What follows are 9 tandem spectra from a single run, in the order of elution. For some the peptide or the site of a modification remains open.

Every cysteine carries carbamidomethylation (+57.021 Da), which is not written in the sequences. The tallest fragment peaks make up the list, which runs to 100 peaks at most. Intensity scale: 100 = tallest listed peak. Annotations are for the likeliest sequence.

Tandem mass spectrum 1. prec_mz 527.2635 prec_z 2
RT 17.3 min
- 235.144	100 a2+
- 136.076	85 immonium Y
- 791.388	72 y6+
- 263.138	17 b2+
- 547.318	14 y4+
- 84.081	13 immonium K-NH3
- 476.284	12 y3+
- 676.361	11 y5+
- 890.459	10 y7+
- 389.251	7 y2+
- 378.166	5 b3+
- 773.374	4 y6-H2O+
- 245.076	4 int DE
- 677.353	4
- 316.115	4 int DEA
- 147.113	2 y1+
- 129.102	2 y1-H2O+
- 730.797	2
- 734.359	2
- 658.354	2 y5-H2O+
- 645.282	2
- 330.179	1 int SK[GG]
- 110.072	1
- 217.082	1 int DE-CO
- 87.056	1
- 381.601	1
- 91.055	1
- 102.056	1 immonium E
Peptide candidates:
- YVDEASK[GG]K (0.99)
Modified residues: a diglycine remnant of ubiquitin on K7 | Explained intensity: 96% | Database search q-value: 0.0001

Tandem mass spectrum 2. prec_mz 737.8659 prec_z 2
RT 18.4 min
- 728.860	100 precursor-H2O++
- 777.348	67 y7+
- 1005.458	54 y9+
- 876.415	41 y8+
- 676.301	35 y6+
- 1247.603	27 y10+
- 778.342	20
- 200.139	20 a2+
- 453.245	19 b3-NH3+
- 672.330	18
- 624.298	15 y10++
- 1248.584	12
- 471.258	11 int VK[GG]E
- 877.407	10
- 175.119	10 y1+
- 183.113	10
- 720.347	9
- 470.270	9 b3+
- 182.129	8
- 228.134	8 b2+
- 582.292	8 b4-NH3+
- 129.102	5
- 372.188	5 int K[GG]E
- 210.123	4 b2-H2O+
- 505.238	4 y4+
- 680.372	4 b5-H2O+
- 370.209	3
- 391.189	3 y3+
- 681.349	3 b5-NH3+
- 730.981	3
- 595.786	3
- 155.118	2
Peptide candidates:
- QVK[GG]EVTGNNSER (0.99)
Modified residues: a diglycine remnant of ubiquitin on K3 | Explained intensity: 81% | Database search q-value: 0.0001

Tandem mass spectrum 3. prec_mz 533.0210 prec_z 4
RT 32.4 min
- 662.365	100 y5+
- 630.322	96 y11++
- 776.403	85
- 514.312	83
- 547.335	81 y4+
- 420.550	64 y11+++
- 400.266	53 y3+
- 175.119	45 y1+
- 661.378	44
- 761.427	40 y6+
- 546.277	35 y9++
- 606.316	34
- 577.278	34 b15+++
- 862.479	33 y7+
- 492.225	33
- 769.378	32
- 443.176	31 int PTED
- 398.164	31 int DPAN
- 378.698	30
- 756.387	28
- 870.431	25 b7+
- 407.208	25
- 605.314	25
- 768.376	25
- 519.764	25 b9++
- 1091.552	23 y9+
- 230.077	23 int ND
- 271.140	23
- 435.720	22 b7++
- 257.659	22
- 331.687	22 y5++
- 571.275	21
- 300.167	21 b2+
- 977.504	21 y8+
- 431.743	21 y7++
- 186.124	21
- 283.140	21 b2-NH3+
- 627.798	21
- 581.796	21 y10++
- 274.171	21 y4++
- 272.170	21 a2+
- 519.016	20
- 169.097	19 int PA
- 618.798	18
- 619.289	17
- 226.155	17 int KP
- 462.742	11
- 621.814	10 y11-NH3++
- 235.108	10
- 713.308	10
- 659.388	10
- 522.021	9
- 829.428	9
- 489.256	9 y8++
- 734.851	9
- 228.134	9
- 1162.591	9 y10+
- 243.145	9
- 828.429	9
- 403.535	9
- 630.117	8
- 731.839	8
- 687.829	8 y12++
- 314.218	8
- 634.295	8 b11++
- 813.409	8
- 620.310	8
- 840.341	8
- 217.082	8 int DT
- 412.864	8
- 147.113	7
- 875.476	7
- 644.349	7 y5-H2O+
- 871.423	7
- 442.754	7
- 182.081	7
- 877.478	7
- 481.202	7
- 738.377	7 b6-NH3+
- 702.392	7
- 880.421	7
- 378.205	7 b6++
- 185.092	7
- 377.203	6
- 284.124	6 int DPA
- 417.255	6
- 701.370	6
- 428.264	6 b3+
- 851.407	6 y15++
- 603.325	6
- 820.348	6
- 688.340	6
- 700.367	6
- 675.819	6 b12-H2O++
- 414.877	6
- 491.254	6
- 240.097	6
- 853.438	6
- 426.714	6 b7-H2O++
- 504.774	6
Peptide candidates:
- GK[GG]KPTEDPANDTVDFPKR (0.60)
- GKK[GG]PTEDPANDTVDFPKR (0.35)
The fragments leave the site open.

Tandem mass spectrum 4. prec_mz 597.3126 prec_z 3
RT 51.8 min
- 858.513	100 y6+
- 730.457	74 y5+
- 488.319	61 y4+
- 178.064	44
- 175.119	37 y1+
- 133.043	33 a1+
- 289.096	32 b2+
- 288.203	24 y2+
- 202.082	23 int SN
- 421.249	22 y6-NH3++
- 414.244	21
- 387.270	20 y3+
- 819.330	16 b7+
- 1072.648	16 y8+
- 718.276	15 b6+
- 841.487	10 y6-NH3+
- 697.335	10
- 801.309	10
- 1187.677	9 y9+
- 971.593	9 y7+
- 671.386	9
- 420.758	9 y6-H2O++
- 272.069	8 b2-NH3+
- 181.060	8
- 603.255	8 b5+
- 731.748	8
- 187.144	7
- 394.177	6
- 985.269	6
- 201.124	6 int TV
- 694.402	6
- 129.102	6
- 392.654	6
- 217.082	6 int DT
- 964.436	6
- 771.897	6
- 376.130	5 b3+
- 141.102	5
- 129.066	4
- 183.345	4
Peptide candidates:
- CQSNLDTLQK[GG]TVLR (0.99)
Modified residues: a diglycine remnant of ubiquitin on K10 | Explained intensity: 76% | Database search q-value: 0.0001

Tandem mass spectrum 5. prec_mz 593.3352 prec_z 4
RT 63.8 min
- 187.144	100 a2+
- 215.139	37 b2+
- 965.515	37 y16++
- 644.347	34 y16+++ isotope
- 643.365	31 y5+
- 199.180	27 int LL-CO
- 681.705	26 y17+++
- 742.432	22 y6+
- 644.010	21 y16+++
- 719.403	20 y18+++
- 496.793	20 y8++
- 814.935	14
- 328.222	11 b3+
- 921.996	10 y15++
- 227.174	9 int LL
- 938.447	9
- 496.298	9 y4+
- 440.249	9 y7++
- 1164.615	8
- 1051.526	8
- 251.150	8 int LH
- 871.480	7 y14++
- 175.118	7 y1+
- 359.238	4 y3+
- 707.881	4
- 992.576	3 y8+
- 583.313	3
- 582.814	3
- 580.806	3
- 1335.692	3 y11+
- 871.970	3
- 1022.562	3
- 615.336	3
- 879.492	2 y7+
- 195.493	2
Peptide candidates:
- TLLISTLHRPMDLHVFHALR (0.99)
Modified residues: none | Explained intensity: 88% | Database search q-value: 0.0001

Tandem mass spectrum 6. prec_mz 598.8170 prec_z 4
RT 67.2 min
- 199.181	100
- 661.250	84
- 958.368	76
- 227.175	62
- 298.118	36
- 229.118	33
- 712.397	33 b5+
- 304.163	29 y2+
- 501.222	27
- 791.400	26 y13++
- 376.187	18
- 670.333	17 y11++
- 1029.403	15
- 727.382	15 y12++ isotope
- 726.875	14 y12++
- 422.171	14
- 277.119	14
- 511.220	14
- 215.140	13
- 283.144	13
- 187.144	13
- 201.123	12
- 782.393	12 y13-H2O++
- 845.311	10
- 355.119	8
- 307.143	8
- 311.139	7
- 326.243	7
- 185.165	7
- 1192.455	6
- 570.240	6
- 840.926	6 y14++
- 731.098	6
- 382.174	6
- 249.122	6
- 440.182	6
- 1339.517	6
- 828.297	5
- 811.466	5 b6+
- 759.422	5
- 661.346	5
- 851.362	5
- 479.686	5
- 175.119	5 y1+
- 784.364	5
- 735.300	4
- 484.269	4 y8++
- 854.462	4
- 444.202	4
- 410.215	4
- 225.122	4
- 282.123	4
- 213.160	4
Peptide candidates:
- K[GG]LENIVELEQDLGHLKDER (0.90)
Modified residues: a diglycine remnant of ubiquitin on K1 | Explained intensity: 19% | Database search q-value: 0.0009

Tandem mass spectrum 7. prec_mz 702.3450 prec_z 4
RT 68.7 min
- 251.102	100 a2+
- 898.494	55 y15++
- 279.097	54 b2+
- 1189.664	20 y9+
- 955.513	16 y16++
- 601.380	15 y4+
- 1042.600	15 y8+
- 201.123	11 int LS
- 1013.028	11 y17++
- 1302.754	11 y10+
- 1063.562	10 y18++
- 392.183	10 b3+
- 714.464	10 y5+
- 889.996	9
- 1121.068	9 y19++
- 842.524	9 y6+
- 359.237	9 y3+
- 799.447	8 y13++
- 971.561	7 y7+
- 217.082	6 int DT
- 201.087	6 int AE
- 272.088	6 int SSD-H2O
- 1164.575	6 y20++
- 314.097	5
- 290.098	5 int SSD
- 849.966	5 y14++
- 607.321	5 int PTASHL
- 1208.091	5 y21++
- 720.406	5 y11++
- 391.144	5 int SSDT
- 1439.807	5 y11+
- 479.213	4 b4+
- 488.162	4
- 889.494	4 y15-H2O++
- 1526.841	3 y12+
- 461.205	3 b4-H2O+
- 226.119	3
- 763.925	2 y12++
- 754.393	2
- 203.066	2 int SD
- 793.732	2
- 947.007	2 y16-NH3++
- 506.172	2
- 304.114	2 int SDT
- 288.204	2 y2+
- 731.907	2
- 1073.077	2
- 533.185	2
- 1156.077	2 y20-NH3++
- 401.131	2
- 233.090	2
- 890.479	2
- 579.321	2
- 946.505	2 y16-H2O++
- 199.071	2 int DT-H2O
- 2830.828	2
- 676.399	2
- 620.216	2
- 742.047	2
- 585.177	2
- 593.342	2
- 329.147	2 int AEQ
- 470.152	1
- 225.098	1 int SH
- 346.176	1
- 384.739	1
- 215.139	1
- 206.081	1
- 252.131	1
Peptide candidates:
- DYLSSDTDNPTASHLFAEQLK[GG]ALR (0.99)
Modified residues: a diglycine remnant of ubiquitin on K21 | Explained intensity: 89% | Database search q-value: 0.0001

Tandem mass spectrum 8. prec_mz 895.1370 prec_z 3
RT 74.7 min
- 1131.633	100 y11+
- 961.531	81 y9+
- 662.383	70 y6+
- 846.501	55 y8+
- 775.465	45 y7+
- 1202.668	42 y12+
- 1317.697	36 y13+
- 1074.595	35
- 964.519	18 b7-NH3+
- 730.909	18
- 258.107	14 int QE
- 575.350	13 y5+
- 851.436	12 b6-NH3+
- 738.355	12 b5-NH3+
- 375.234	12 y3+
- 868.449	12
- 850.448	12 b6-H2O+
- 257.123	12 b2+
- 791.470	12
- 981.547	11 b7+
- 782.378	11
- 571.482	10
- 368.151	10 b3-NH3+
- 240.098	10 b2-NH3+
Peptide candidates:
- QQQQK[GG]IIQEQDAGLDALSSIISR (0.99)
Modified residues: a diglycine remnant of ubiquitin on K5 | Explained intensity: 85% | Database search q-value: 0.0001

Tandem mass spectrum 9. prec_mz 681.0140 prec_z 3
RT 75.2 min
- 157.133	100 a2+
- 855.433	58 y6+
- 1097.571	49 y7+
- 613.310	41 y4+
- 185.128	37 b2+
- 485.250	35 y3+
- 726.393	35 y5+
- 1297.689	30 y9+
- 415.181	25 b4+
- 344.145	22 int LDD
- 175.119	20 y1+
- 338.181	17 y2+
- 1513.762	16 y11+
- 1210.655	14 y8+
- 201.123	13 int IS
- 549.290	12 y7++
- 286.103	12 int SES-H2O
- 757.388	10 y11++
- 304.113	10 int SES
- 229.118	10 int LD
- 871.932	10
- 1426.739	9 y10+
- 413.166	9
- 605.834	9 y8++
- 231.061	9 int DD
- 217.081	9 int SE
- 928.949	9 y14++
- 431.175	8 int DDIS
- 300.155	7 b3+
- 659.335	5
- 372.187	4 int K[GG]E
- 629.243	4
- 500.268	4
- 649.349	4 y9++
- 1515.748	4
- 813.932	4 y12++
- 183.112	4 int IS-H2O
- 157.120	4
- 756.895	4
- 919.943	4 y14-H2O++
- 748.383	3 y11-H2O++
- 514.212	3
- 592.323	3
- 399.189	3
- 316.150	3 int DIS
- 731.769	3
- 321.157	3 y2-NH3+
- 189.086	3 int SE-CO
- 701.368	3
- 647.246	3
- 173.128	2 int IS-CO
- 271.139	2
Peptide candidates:
- ALDDISESIK[GG]ELQFYR (0.99)
Modified residues: a diglycine remnant of ubiquitin on K10 | Explained intensity: 91% | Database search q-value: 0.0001

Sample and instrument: Taxon: Mus musculus. Conditions of this sample: material: macrophages; treatment: vehicle (PBS); extract: K-ε-GG ubiquitin remnant peptide enrichment. Digestion of the proteins employed trypsin. Mass spectrometer: Q Exactive. Fragmentation method: HCD.